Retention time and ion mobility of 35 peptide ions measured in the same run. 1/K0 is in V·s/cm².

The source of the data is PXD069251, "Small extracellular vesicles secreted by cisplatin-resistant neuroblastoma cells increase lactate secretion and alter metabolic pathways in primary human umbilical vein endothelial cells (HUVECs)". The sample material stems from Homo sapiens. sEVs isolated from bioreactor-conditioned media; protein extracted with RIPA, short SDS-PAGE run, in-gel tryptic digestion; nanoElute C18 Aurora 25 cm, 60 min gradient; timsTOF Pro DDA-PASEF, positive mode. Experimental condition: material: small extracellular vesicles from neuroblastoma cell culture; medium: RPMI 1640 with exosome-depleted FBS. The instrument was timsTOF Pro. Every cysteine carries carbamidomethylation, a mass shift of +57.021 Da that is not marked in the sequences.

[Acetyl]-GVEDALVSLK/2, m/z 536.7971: 28.9 min, 1/K0 0.877
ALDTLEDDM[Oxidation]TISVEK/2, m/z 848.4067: 30.1 min, 1/K0 1.073
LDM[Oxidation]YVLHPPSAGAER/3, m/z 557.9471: 24.1 min, 1/K0 0.853
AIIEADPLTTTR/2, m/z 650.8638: 30.8 min, 1/K0 0.926
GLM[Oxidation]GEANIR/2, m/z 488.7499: 14.1 min, 1/K0 0.818
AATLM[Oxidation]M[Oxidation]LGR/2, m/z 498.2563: 17.3 min, 1/K0 0.811
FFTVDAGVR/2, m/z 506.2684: 29.3 min, 1/K0 0.815
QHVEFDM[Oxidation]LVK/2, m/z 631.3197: 23.5 min, 1/K0 0.943
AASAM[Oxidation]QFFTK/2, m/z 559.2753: 21.8 min, 1/K0 0.868
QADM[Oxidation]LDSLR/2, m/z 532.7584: 18.5 min, 1/K0 0.870
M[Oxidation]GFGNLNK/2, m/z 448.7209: 14.7 min, 1/K0 0.785
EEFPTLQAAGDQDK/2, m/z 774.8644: 27.5 min, 1/K0 0.999
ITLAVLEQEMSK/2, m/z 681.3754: 43.5 min, 1/K0 0.954
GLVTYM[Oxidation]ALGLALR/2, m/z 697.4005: 44.7 min, 1/K0 0.974
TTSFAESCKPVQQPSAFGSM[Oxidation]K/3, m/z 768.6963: 21.4 min, 1/K0 0.900
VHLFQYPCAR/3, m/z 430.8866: 24.3 min, 1/K0 0.735
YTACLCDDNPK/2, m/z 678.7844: 15.9 min, 1/K0 0.953
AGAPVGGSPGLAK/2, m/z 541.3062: 14.8 min, 1/K0 0.844
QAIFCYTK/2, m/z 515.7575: 22.7 min, 1/K0 0.837
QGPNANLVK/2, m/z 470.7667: 12.5 min, 1/K0 0.803
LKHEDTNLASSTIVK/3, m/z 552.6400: 15.0 min, 1/K0 0.801
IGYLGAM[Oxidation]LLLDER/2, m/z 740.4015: 44.5 min, 1/K0 1.025
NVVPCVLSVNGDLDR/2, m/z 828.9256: 37.5 min, 1/K0 1.036
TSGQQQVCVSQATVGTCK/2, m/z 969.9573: 17.1 min, 1/K0 1.114
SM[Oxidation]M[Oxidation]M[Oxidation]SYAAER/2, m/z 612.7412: 9.7 min, 1/K0 0.901
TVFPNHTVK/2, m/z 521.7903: 12.0 min, 1/K0 0.878
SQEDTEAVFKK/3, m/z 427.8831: 12.6 min, 1/K0 0.722
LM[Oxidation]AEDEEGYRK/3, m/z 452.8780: 10.1 min, 1/K0 0.780
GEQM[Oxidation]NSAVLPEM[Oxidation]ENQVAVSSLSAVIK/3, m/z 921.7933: 43.8 min, 1/K0 1.106
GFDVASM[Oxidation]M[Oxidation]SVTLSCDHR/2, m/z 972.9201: 24.9 min, 1/K0 1.154
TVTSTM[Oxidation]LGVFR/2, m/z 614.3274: 28.5 min, 1/K0 0.892
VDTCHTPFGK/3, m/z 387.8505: 13.5 min, 1/K0 0.691
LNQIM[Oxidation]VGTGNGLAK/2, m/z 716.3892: 23.4 min, 1/K0 0.992
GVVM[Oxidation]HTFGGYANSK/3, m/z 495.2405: 15.1 min, 1/K0 0.767
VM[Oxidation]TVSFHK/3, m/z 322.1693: 11.7 min, 1/K0 0.678